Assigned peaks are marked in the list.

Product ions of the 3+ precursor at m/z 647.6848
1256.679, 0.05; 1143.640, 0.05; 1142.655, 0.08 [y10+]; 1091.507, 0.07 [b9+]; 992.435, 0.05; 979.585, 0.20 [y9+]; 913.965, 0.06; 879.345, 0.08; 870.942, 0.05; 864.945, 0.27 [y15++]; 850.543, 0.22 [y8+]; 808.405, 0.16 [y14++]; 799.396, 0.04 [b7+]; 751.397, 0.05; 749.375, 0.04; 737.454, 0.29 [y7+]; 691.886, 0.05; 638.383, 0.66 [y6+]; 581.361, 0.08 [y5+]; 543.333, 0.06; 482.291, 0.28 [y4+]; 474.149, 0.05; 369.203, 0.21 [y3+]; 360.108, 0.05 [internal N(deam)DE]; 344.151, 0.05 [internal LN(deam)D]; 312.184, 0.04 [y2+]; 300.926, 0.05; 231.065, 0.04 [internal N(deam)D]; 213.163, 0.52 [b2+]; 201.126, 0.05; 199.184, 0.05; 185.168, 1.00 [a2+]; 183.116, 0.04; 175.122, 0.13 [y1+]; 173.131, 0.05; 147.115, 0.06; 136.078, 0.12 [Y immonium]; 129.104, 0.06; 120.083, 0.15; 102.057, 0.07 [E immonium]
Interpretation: LVLN(deam)DENYELVGVLGHR
Conf.: fair, 65%
Competing matches: LVLNDEN(deam)YELVGVLGHR [speculative, 30%]
These differ only in where the modification sits.
Source protein: 4-hydroxy-tetrahydrodipicolinate reductase (dapB, A0A291KI08) | Location: 23-39 | Precursor neutral mass: 1940.033 Da

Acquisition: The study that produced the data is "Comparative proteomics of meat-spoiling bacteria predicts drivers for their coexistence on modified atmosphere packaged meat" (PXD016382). Sample conditions: material: bacterial cells; medium: meat simulation medium; time: exponential growth phase. The digest was prepared with trypsin. Fragmentation: HCD; instrument: Q Exactive HF-X.